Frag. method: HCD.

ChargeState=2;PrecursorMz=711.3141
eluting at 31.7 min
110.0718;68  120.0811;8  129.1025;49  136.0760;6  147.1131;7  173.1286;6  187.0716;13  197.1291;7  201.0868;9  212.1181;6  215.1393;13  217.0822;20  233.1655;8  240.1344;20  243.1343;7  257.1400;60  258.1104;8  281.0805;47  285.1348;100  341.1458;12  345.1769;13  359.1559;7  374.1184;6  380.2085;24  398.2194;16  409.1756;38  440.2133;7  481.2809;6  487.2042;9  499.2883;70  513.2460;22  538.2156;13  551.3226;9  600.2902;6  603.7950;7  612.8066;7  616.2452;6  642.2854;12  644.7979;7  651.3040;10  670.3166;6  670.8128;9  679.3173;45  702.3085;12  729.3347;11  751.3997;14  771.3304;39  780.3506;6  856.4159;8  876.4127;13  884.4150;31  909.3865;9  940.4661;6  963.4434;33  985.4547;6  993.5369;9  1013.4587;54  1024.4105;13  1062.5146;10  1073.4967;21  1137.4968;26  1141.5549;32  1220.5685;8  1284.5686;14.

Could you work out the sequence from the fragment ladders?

Precursor record: m/z 711.3141 | charge 2+ | neutral mass 1420.614 Da.

y ladder, read from the C-terminal end, beginning with water plus a proton (19.018):
y2 281.0805: +262.0627 = tentatively D + M(+15.99), or M + M, order unknown
y3 409.1756: +128.0951 = K
y4 538.2156: +129.0400 = E
y5 651.3040: +113.0884 = L/I
y6 780.3506: +129.0466 = E
y7 909.3865: +129.0359 = E
y8 1024.4105: +115.0240 = D
y9 1137.4968: +113.0863 = L/I
y10 1284.5686: +147.0718 = F
What is left from the last y ion to MH+: 137.05 = H

b series read N-terminus first; origin at a proton (1.007):
b2 285.1348: +284.1275 = tentatively F + H, order unknown
b3 398.2194: +113.0846 = L/I
b4 513.2460: +115.0266 = D
b5 642.2854: +129.0394 = E
b6 771.3304: +129.0450 = E
b7 884.4150: +113.0846 = L/I
b8 1013.4587: +129.0437 = E
b9 1141.5549: +128.0962 = K
Last b ion to whole peptide (MH+, less water): 262.06 = tentatively D + M(+15.99), order unknown

Together the steps give HFLDEELEK[gap 262.0627], with each open stretch written as its mass. Read L as L or I.

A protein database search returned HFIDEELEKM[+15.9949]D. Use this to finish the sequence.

M[+15.9949]D accounts for the 262.0627 gap (calc. 262.062).
The whole peptide comes to 1420.618 Da, against 1420.614 measured.

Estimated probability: 0.99
Fragment ions: {"110.07": "imm(H)", "120.08": "imm(F)", "215.14": "internal EL-CO", "217.08": "y(2)-CH4SO", "243.13": "internal EL", "257.14": "a(2)", "281.08": "y(2)", "285.13": "b(2)", "345.18": "y(3)-CH4SO", "374.12": "internal DEE", "380.21": "b(3)-H2O", "398.22": "b(3)", "409.18": "y(3)", "487.20": "internal IDEE", "513.25": "b(4)", "538.22": "y(4)", "642.29": "b(5)", "644.80": "b(10)^2", "651.30": "y(5)", "679.32": "precursor-CH4SO^2", "702.31": "precursor-H2O^2", "771.33": "b(6)", "780.35": "y(6)", "856.42": "a(7)", "884.42": "b(7)", "909.39": "y(7)", "1013.46": "b(8)", "1024.41": "y(8)", "1073.50": "y(9)-CH4SO", "1137.50": "y(9)", "1141.55": "b(9)", "1220.57": "y(10)-CH4SO", "1284.57": "y(10)"}